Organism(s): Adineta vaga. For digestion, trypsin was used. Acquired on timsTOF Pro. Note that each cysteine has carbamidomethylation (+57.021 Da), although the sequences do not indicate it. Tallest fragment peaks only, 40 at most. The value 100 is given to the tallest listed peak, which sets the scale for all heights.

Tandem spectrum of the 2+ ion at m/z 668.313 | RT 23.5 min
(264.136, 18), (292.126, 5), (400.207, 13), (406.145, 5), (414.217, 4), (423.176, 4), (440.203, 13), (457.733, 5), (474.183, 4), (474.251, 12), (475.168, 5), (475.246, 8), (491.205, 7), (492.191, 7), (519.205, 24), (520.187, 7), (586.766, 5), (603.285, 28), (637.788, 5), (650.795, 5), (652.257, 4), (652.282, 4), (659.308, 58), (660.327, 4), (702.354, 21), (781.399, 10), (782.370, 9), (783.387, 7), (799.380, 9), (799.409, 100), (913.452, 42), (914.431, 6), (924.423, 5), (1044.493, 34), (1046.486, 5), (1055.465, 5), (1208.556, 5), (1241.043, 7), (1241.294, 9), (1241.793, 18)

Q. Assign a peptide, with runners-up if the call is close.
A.
1. QYMNPVENQGR, probability 99%

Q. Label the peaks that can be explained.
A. 799.409 (y7) | 659.308 (p-H2O^2) | 913.452 (y8) | 1044.493 (y9) | 603.285 (y5) | 519.205 (b4-H2O) | 702.354 (y6) | 264.136 (a2) | 400.207 (y7^2) | 474.251 (y4) | 781.399 (y7-H2O) | 782.370 (y7-NH3) | 520.187 (b4-NH3) | 292.126 (b2) | 406.145 (b3-NH3) | 423.176 (b3)

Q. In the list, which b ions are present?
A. b2 and b3.

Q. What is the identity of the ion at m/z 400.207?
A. m/z 400.207 is y7^2: the last 7 residues (PVENQGR), charge 2+.

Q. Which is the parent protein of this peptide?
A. Uncharacterized protein (EDS130_LOCUS1257, A0A813NA01, Adineta ricciae), residues 224 to 234 (other genes whose proteins hold it: 2).

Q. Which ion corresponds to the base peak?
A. m/z 799.409 is identified as y7, representing the last 7 residues (PVENQGR), charge 1+.